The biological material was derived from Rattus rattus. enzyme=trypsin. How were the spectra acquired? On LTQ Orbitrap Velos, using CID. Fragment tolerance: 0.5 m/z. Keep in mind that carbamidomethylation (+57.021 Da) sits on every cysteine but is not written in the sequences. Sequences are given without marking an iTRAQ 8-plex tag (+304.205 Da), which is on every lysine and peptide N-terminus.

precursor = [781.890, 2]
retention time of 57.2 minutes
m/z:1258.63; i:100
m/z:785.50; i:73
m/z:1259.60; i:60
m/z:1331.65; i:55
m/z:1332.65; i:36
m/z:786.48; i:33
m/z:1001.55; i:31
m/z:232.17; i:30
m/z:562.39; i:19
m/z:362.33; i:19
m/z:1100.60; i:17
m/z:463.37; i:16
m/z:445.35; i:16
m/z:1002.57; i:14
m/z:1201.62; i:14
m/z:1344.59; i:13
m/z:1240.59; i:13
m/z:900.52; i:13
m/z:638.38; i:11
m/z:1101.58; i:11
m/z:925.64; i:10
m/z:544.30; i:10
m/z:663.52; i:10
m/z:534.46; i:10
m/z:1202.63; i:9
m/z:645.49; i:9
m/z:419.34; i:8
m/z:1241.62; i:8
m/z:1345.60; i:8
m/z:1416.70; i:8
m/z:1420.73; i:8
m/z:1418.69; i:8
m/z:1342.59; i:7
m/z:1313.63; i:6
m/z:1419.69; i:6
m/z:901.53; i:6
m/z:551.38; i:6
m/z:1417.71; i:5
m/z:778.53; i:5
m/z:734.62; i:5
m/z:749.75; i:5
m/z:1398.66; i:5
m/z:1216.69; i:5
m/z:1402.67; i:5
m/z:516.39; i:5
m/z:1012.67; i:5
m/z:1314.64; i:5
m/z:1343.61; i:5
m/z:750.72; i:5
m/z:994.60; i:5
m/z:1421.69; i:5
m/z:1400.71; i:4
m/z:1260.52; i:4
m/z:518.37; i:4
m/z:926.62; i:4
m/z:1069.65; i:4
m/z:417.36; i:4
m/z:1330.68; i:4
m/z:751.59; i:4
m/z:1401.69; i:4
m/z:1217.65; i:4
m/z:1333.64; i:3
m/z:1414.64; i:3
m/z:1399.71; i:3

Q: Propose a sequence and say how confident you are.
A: GTVTDFSGFDGR, very strong

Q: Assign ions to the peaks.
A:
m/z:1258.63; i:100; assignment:?
m/z:785.50; i:73; assignment:y7
m/z:1259.60; i:60; assignment:?
m/z:1331.65; i:55; assignment:b10
m/z:1332.65; i:36; assignment:b10 isotope
m/z:786.48; i:33; assignment:y7 isotope
m/z:1001.55; i:31; assignment:y9
m/z:232.17; i:30; assignment:y2
m/z:562.39; i:19; assignment:b3
m/z:362.33; i:19; assignment:b1
m/z:1100.60; i:17; assignment:y10
m/z:463.37; i:16; assignment:b2
m/z:445.35; i:16; assignment:b2-H2O
m/z:1002.57; i:14; assignment:y9 isotope
m/z:1201.62; i:14; assignment:y11
m/z:1344.59; i:13; assignment:?
m/z:1240.59; i:13; assignment:?
m/z:900.52; i:13; assignment:y8
m/z:638.38; i:11; assignment:y6
m/z:1101.58; i:11; assignment:y10 isotope
m/z:925.64; i:10; assignment:b6
m/z:544.30; i:10; assignment:b3-H2O
m/z:663.52; i:10; assignment:b4
m/z:534.46; i:10; assignment:a3
m/z:1202.63; i:9; assignment:y11 isotope
m/z:645.49; i:9; assignment:b4-H2O
m/z:419.34; i:8; assignment:?
m/z:1241.62; i:8; assignment:?
m/z:1345.60; i:8; assignment:?
m/z:1416.70; i:8; assignment:?
m/z:1420.73; i:8; assignment:?
m/z:1418.69; i:8; assignment:?
m/z:1342.59; i:7; assignment:?
m/z:1313.63; i:6; assignment:b10-H2O
m/z:1419.69; i:6; assignment:?
m/z:901.53; i:6; assignment:y8 isotope
m/z:551.38; i:6; assignment:y5
m/z:1417.71; i:5; assignment:?
m/z:778.53; i:5; assignment:b5
m/z:734.62; i:5; assignment:?
m/z:749.75; i:5; assignment:?
m/z:1398.66; i:5; assignment:?
m/z:1216.69; i:5; assignment:b9
m/z:1402.67; i:5; assignment:?
m/z:516.39; i:5; assignment:?
m/z:1012.67; i:5; assignment:b7
m/z:1314.64; i:5; assignment:b10-H2O isotope
m/z:1343.61; i:5; assignment:?
m/z:750.72; i:5; assignment:?
m/z:994.60; i:5; assignment:b7-H2O
m/z:1421.69; i:5; assignment:?
m/z:1400.71; i:4; assignment:?
m/z:1260.52; i:4; assignment:?
m/z:518.37; i:4; assignment:?
m/z:926.62; i:4; assignment:b6 isotope
m/z:1069.65; i:4; assignment:b8
m/z:417.36; i:4; assignment:?
m/z:1330.68; i:4; assignment:?
m/z:751.59; i:4; assignment:?
m/z:1401.69; i:4; assignment:?
m/z:1217.65; i:4; assignment:b9 isotope
m/z:1333.64; i:3; assignment:?
m/z:1414.64; i:3; assignment:?
m/z:1399.71; i:3; assignment:?

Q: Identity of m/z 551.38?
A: The identity of the m/z 551.38 peak is y5: the last 5 residues (GFDGR), charge 1+.

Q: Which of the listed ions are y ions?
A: y2, y5, y6, y7, y8, y9, y10 and y11.